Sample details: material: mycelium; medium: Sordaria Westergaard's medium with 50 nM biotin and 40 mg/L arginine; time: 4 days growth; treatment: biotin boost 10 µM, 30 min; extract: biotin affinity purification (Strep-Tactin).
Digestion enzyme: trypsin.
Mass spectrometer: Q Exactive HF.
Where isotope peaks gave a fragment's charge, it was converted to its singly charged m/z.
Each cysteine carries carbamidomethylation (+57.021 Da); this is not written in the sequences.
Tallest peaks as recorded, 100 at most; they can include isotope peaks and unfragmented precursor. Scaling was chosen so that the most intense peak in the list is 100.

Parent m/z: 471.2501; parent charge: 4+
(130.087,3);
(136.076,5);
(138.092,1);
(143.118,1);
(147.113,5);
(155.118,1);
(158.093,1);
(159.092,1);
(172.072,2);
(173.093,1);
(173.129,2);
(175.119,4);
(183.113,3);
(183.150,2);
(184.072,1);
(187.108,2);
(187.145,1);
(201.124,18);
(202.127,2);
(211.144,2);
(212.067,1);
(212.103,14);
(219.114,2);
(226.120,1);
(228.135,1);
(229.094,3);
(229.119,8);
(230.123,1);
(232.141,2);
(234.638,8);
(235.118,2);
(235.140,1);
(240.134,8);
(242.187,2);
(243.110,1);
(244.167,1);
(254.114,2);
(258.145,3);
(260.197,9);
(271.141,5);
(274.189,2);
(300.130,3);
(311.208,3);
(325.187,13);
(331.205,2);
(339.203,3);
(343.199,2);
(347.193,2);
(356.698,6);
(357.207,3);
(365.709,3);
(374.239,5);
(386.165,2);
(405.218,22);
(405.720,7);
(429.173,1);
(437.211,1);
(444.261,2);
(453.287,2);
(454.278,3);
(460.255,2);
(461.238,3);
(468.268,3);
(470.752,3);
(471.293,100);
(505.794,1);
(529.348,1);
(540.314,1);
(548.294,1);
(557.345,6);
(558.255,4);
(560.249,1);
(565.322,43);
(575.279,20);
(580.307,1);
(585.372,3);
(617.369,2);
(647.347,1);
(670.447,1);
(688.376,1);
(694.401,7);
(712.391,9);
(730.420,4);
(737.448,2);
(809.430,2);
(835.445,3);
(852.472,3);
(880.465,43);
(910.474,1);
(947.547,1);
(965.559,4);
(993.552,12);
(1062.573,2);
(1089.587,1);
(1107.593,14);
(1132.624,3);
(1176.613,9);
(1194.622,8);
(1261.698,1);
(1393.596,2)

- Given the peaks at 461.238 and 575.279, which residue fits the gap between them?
  A gap of 114.041 fits asparagine (N), residue mass 114.043.

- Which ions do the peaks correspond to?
  y1 at 147.11 | y3 at 347.19 | y4 at 461.24 | y5 at 575.28 | b4 at 444.26 | b5 at 557.35 | b6 at 694.40 | b6^3 at 232.14 | b7 at 809.43 | b7^2 at 405.22 | b8 at 880.47 | b9 at 993.55 | b10 at 1107.59 | b11 at 1194.62 | y1-NH3 at 130.09 | y2-H2O at 258.15 | y5-NH3 at 558.26 | b5-NH3 at 540.31 | b10-H2O at 1089.59 | b11-H2O at 1176.61 | a5 at 529.35 | a8 at 852.47 | a9 at 965.56 | int. NNA at 300.13 | int. NNAE at 429.17 | b7^2 M+1 at 405.72

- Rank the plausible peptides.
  {"RTSVLHDALNSINNAEK": "99%"}

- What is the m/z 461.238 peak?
  For m/z 461.238, the assignment is y4: the last 4 residues (NAEK), charge 1+.

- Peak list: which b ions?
  b4, b5, b6, b7, b8, b9, b10 and b11.